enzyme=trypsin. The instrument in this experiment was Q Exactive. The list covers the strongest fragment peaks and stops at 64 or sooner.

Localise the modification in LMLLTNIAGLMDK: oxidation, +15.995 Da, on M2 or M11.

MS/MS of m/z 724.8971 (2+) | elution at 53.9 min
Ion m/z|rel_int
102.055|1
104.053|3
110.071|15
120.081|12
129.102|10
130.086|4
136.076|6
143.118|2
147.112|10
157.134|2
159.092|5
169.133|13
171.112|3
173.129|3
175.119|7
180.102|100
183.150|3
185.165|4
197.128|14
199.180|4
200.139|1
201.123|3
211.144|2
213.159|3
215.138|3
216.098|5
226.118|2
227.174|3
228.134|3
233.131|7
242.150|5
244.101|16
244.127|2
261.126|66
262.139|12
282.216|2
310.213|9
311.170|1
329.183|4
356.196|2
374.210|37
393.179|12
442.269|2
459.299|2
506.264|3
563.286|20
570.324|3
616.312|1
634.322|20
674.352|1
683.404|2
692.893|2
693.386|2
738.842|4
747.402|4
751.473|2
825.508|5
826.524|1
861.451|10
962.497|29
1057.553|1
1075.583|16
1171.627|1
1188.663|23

ion(s): b2 at 261.126, b3 at 374.210 and y9 at 962.497 | fits: M2 | does not fit: M11. Site: M2. Peptide: LM(+15.99)LLTNIAGLMDK.

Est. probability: 0.99
Labelled peaks:
261.13	b2
374.21	b3
962.50	y9
1188.66	y11
634.32	y6
563.29	y5
1075.58	y10
197.13	b2-CH4SO
393.18	y3
262.14	y2
147.11	y1
129.10	y1-H2O
861.45	y8
310.21	b3-CH4SO
233.13	a2
216.10	int. TN
242.15	int. IAG
329.18	int. LTN
199.18	int. LL-CO
130.09	y1-NH3
747.40	y7
215.14	int. LT
506.26	y4
104.05	Imm-M
228.13	int. NI
171.11	int. GL
227.17	int. LL
143.12	int. GL-CO
442.27	int. LLTN
692.89	precursor-CH4SO(2+)
244.13	y2-H2O
356.20	b3-H2O
751.47	b7-CH4SO
616.31	y6-H2O
200.14	int. NI-CO
311.17	int. LTN-H2O
1171.63	y11-NH3